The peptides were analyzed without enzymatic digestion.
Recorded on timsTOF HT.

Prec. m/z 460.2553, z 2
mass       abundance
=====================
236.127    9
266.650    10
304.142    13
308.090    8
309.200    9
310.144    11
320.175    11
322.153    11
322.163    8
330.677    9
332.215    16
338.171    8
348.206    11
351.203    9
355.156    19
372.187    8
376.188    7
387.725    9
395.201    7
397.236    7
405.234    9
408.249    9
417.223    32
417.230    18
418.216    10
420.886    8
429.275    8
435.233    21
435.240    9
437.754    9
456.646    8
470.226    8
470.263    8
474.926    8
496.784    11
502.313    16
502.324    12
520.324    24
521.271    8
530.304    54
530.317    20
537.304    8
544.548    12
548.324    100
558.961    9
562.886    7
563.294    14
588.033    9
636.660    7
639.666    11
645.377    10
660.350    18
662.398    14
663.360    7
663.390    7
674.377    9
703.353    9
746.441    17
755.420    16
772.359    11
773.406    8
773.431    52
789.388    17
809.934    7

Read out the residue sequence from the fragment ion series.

Precursor m/z 460.2553, charge 2+, neutral mass 918.496 Da.

In the b series, reading runs from the N-terminus and begins at a proton (1.007):
b? 348.206: +347.199 = a gap, not read here
b? 435.233: +87.027 = S
b? 548.324: +113.091 = L/I
b? 645.377: +97.053 = P
b? 773.431: +128.054 = Q
Beyond the last b ion, up to the whole peptide (MH+, less water): 128.06 = Q

The steps fix [gap 347.199]SLPQQ, where a mass stands for residues that they leave open. L = Leu or Ile.

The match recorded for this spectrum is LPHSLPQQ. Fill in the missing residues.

347.199 Da is LPH, whose residues add up to 347.196.
The peptide's calculated mass is 918.492 Da.

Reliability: 90%
Ions assigned:
ion	m/z
b(5)	548.324
b(5)-H2O	530.304
b(7)	773.431
b(4)-H2O	417.223
a(5)	520.324
b(4)	435.233
y(3)-NH3	355.156
internal PHSLPQ	660.350
y(7)-NH3	789.388
b(7)-H2O	755.420
internal PHS-H2O	304.142
b(3)	348.206
internal PHS	322.153
b(6)	645.377
internal PHSL	435.240
y(3)	372.187
y(7)-NH3^2+	395.201